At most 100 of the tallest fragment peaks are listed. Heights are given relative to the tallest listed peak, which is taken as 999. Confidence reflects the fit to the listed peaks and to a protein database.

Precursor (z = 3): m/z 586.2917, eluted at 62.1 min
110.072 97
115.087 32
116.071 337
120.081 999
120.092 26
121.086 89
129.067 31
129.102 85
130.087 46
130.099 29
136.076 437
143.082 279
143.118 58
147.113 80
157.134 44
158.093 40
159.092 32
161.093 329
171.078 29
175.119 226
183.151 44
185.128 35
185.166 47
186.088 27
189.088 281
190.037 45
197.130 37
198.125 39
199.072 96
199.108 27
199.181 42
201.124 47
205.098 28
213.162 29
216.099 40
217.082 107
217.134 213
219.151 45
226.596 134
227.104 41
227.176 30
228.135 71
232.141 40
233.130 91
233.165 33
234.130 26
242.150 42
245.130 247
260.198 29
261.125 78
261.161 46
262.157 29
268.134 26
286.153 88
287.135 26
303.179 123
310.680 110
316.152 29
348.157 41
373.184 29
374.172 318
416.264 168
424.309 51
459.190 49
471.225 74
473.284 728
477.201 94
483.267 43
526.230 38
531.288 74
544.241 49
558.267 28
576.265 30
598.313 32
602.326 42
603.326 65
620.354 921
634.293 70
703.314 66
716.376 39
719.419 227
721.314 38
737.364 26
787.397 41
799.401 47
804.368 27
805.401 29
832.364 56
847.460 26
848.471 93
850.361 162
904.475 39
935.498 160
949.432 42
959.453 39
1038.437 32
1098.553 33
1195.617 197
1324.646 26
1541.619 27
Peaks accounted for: y1 +R at 175.119 | y2 +Q at 303.179 | y3 +I at 416.264 | y4 +G at 473.284 | y5 +F at 620.354 | y5(2+) at 310.680 | y6 +V at 719.419 | y7 +E at 848.471 | y8 +S at 935.498 | y9 +Y at 1098.553 | y10 +P at 1195.617 | y10(2+) at 598.313 | y11 +Q[Deamidated] at 1324.646 | b2 +ST at 189.088 | b9 at 1038.437 | y1-NH3 at 158.093 | y2-NH3 at 286.153 | y5-NH3 at 603.326 | b2-H2O at 171.078 | b3-H2O at 268.134 | b5-H2O at 544.241 | b7-H2O at 804.368 | a2 at 161.093 | internal-SE-H2O at 199.072 | internal-TP at 199.108 | internal-FG at 205.098 | internal-SE at 217.082 | internal-PF-CO at 217.134 | internal-Q[Deamidated]P at 227.104 | internal-PY-CO at 233.130 | internal-IQ at 242.150 | internal-PF at 245.130 | internal-PY at 261.125 | internal-SEV at 316.152 | internal-PYS at 348.157 | internal-PFQ[Deamidated] at 374.172 | internal-PFQ[Deamidated]P at 471.225 | internal-Q[Deamidated]PYS at 477.201 | internal-PYSEV at 576.265 | internal-PFQ[Deamidated]PY at 634.293 | Imm-F at 120.081 | Imm-Y at 136.076
Candidate: STPFQ[Deamidated]PYSEVFGIQR
P(correct): 50%
Other candidates: STPFQ[Deamidated]PYSEVFGLQR [50%]
Leucine and isoleucine cannot be told apart here.
Neutral mass: 1755.853 Da

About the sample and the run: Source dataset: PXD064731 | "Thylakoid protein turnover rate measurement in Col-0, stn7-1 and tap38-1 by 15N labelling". Organism(s): Arabidopsis thaliana. Sample conditions: strain: Col-0; genotype: wild type; treatment: 15N metabolic labelling. The enzyme used for digestion was trypsin. Spectra were acquired by HCD fragmentation; the instrument was Orbitrap Exploris 240.